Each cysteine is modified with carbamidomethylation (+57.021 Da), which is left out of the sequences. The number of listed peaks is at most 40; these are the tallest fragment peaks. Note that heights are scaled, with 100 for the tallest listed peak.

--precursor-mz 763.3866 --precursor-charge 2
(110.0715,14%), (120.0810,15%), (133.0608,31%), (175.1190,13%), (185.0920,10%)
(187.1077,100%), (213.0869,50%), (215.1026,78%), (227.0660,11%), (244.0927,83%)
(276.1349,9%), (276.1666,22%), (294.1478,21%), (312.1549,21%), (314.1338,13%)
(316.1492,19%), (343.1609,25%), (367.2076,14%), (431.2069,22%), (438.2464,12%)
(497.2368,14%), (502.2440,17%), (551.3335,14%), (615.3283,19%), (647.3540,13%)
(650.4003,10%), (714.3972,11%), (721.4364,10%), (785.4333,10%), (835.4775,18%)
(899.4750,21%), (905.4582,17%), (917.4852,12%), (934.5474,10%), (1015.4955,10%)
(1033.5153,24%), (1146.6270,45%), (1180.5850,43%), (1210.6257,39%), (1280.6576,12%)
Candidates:
- DVTPDVNAVLAHM[Oxidation]K | 0.99
Modified residues: oxidation on M13
Calculated monoisotopic mass: 1524.7606 Da
Precursor mass error: -1.3 ppm
Intensity explained: 59%
Bond coverage: 9 of 13
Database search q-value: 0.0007
Measured neutral mass: 1524.759 Da
Fragment annotation:
ion	m/z
Imm-H	110.07
a2	187.11
b2	215.10
y2-H2O	276.13
y2	294.15
int. PDV	312.15
int. TPD	314.13
b3	316.15
y3-CH4SO	367.21
y3	431.21
y4-CH4SO	438.25
int. PDVNA	497.24
y4	502.24
y5-CH4SO	551.33
y5	615.33
y6-CH4SO	650.40
y6	714.40
y7-CH4SO	721.44
y7	785.43
y8-CH4SO	835.48
y8	899.48
y9-CH4SO	934.55
y11-CH4SO	1146.63
y11	1210.63

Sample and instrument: The study covers Spodoptera frugiperda and Trichoplusia ni. Recorded for this sample: strain: Sf21; material: cells; extract: tryptic peptides, high pH reversed-phase prefractionated; method: MaxQuant Andromeda peak list, HCD FTMS. Protein digestion was performed with trypsin. Processing: isotope clusters collapsed and converted to charge 1; other peaks left as measured.